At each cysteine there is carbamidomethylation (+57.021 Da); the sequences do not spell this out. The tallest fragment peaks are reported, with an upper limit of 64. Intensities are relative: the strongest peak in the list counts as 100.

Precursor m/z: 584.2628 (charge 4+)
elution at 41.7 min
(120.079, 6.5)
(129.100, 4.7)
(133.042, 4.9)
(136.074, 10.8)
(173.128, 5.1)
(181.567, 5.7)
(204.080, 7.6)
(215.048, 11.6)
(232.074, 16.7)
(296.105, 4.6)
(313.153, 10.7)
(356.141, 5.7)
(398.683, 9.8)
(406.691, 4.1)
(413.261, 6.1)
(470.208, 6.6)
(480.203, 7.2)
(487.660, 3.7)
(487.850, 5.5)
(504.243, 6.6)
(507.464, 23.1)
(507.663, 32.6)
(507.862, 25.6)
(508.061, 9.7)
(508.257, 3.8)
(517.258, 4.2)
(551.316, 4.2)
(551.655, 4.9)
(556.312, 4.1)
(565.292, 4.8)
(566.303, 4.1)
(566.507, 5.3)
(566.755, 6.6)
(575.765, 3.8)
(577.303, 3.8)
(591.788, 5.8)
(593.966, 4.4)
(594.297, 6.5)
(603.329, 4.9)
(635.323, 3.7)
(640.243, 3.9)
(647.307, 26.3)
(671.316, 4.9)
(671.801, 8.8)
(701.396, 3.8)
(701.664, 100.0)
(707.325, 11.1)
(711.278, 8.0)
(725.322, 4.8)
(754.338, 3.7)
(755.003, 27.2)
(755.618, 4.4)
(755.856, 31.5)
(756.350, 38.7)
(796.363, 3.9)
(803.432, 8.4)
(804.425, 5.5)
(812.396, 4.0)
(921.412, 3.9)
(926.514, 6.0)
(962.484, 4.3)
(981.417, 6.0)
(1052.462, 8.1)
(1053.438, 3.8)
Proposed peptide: ACYCRIPACIAGERRYGTC
ID confidence: 0.99
Calculated mass: 2333.0286 Da
Error: -2.8 ppm
Intensity explained: 50%
Backbone bonds with an ion: 10 of 18
Protein: Neutrophil defensin 1 (DEFA1, P59665)
Location: 65-83
Measured neutral mass: 2333.022 Da
Residues the ladder does not order: I10-E13, R14-C19
Interpreted peaks: 812.396 -> y6 | 406.691 -> y6++ | 591.788 -> y10++ | 671.801 -> y11++ | 707.325 -> y12++ | 755.856 -> y13++ | 504.243 -> y13+++ | 593.966 -> y15+++ | 647.307 -> y16+++ | 701.664 -> y17+++ | 755.003 -> y18+++ | 566.507 -> y18++++ | 232.074 -> b2 | 711.278 -> b5 | 356.141 -> b5++ | 921.412 -> b7 | 981.417 -> y8-NH3 | 1052.462 -> y9-NH3 | 204.080 -> a2 | 480.203 -> int(YCR) | 136.074 -> immonium Y | 566.755 -> y18++++ 13C | 594.297 -> y15+++ 13C

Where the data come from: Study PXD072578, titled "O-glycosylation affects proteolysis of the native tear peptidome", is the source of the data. Sample source (organism): Homo sapiens. Endogenous (native) tear fluid peptides were profiled to characterise circulating O-glycopeptides and how O-glycan proximity affects proteolytic cleavage. Tear fluid from two individual donors and one pooled sample was analysed label-free without enzymatic digestion. Conditions of this sample: material: tear fluid; extract: endogenous peptides (10 kDa filtrate). The analysis was done without digesting the sample with a protease. Fragmentation by HCD; spectra measured on Orbitrap Eclipse.